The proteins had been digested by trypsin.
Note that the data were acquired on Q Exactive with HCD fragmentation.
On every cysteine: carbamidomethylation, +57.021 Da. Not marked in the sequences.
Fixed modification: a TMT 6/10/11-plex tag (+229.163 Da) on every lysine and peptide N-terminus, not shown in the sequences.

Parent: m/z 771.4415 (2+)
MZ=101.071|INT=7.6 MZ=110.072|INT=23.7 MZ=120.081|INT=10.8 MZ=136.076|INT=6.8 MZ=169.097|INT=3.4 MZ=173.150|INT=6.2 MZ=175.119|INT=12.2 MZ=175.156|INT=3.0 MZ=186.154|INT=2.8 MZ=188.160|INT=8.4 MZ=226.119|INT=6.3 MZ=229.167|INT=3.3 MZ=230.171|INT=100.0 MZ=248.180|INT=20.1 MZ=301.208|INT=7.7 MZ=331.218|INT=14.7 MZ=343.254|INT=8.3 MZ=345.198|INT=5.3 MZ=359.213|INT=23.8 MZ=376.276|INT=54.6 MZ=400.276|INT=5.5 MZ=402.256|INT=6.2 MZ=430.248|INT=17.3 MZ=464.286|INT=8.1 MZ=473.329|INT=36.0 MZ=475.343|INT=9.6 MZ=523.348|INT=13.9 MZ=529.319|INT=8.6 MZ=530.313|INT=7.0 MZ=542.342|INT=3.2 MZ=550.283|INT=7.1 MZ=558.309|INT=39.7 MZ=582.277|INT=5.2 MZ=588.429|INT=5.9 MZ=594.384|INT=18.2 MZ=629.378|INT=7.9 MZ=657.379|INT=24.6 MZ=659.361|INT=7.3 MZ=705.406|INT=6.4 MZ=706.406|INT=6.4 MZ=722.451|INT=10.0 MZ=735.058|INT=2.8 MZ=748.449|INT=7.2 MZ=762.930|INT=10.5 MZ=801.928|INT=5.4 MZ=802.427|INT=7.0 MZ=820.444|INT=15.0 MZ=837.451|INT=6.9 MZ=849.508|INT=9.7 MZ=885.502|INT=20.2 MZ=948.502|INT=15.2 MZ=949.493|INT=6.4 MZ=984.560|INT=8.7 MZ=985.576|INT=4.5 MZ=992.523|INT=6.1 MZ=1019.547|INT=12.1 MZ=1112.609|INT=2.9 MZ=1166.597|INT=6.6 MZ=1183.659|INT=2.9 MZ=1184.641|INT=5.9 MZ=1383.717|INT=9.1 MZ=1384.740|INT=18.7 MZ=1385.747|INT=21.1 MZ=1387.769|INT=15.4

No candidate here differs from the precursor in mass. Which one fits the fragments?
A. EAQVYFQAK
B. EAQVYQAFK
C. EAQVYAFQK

Answer: B
Series b and y, matched ions: 12 for A, 16 for B and 12 for C.

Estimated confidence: 0.99
Annotation: 101.07 [Imm-Q], 120.08 [Imm-F], 136.08 [Imm-Y], 230.17 [tag ion], 331.22 [a1], 359.21 [b1], 376.28 [y1], 402.26 [a2], 430.25 [b2], 523.35 [y2], 530.31 [a3], 558.31 [b3], 594.38 [y3], 629.38 [a4], 657.38 [b4], 705.41 [y4-17], 722.45 [y4], 762.93 [parent-17(2+)], 802.43 [b5-18], 820.44 [b5], 885.50 [y5], 948.50 [b6], 984.56 [y6], 1019.55 [b7], 1112.61 [y7], 1166.60 [b8], 1183.66 [y8]